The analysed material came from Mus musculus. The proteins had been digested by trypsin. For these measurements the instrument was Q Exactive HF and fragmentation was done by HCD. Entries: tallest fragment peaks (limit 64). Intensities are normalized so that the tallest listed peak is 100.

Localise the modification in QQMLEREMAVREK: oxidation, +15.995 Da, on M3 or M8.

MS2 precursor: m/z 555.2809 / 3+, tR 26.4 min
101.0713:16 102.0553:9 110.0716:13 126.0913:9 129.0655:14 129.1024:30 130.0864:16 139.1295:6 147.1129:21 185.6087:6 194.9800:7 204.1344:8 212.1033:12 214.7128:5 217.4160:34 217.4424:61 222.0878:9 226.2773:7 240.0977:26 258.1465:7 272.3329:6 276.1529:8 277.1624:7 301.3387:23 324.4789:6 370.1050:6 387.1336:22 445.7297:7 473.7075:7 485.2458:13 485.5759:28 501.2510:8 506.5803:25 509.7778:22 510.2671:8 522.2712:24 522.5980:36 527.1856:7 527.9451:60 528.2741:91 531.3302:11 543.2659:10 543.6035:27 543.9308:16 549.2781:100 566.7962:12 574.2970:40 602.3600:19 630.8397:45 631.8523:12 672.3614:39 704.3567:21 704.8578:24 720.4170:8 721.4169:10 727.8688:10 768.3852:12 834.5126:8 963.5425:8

Answer: M3 (QQM[+15.9949]LEREMAVREK). What is seen for y8^2+ at 509.7778, y9^2+ at 574.2970 and y10^2+ at 630.8397 fits M3 and does not fit M8.

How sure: very strong, 99%
Peak identities: prec-H2O^3+ at 549.2781, internal LERE at 528.2741, y10^2+ at 630.8397, y9^2+ at 574.2970, y11-CH4SO^2+ at 672.3614, y1-H2O at 129.1024, b2-NH3 at 240.0977, y11^2+ isotope at 704.8578, y8^2+ at 509.7778, b3-NH3 at 387.1336, y11^2+ at 704.3567, y1 at 147.1129, y5 at 602.3600, y1-NH3 at 130.0864, a1 at 101.0713, y12^2+ at 768.3852, y4 at 531.3302, immonium E at 102.0553, y2 at 276.1529, y2-H2O at 258.1465